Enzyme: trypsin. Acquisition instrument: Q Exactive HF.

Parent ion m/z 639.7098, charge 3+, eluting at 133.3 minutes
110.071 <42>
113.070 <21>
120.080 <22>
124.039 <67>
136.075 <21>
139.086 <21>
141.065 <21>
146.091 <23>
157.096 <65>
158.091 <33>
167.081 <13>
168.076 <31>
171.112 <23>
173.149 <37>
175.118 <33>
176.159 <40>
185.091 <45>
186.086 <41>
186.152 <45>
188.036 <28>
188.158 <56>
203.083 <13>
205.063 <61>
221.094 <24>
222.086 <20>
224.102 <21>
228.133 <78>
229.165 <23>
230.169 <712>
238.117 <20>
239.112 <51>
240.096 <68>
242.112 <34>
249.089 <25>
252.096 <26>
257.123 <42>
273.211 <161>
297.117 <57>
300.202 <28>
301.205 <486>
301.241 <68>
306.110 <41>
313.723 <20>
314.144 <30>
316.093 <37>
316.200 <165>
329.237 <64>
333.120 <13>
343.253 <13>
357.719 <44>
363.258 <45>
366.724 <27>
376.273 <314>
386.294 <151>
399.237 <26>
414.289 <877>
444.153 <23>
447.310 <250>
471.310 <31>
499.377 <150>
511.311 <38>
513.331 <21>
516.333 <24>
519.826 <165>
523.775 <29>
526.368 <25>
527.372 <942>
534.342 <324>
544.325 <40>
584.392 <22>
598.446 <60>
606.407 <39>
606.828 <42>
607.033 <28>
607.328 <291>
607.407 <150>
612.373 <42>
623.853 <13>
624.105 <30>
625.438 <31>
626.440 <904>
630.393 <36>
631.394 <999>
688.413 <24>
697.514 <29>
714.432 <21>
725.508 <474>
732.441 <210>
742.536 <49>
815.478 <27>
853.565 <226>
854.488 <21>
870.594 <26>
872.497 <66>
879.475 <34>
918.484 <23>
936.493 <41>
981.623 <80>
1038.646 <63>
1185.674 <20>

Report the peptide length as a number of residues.
14 amino acid residues.

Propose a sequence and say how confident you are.
1) (tmt)-ALIVVQQGM(ox)TPSAK(tmt) (confidence 0.99)

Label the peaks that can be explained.
157.10 internal PS-CO | 158.09 internal QG-CO | 167.08 internal PS-H2O | 185.09 internal PS | 186.09 internal QG | 205.06 internal GM(ox) | 221.09 internal M(ox)T-CO | 228.13 internal VQ | 230.17 tag ion | 249.09 internal M(ox)T | 257.12 internal QQ | 273.21 a1 | 301.21 b1 | 306.11 internal GM(ox)T | 314.14 internal QQG | 316.20 y4++ | 333.12 internal QGM(ox) | 357.72 y5-H2O++ | 366.72 y5++ | 376.27 y1 | 386.29 a2 | 414.29 b2 | 447.31 y2 | 499.38 a3 | 516.33 y3-H2O | 523.78 y8-H2O++ | 527.37 b3 | 534.34 y3 | 598.45 a4 | 626.44 b4 | 631.39 y4 | 697.51 a5 | 714.43 y5-H2O | 725.51 b5 | 732.44 y5 | 815.48 y6-CH4SO | 853.57 b6 | 872.50 y7-CH4SO | 879.48 y6 | 918.48 y7-H2O | 936.49 y7 | 981.62 b7 | 1038.65 b8 | 1185.67 b9

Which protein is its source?
DNA-directed RNA polymerases I, II, and III subunit RPABC1 (Polr2e, Q80UW8, Mus musculus), residues 102 to 115; the same sequence is also encoded elsewhere (other genes: 2).

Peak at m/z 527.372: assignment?
Peak m/z 527.372 -> b3: the first 3 residues (ALI), charge 1+.

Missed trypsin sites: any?
Missed sites: 0.